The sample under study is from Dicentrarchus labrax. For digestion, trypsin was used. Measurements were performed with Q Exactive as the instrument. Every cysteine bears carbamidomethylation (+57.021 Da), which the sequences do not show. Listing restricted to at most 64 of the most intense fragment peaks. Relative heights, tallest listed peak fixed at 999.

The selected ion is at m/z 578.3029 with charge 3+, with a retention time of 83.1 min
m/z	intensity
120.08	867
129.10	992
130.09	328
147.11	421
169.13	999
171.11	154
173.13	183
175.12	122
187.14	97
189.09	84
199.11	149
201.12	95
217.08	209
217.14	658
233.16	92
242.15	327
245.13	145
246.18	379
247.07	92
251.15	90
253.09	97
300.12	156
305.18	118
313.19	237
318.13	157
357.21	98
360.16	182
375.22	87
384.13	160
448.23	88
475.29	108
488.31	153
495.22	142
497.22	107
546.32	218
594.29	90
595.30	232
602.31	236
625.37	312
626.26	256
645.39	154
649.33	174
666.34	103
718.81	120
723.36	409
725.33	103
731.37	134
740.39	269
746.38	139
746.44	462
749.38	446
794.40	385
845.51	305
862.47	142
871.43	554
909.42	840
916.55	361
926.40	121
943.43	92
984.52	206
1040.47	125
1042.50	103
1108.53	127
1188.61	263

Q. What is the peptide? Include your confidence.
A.
1) KSETVGFIMDHLEVK - 99%

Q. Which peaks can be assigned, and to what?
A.
ion	m/z
imm F	120.08
y1-H2O	129.10
y1-NH3	130.09
y1	147.11
b2-NH3	199.11
y2	246.18
int(SET-H2O)	300.12
y5^2	313.19
int(SET)	318.13
y3-H2O	357.21
int(IMD)	360.16
y3	375.22
int(MDH)	384.13
y4	488.31
int(DHLE)	495.22
int(IMDH)	497.22
b6	602.31
y5	625.37
b7-H2O	731.37
y6	740.39
b7	749.38
y14-NH3^2	794.40
b8	862.47
y7	871.43
y8	984.52
b10	1108.53
y10	1188.61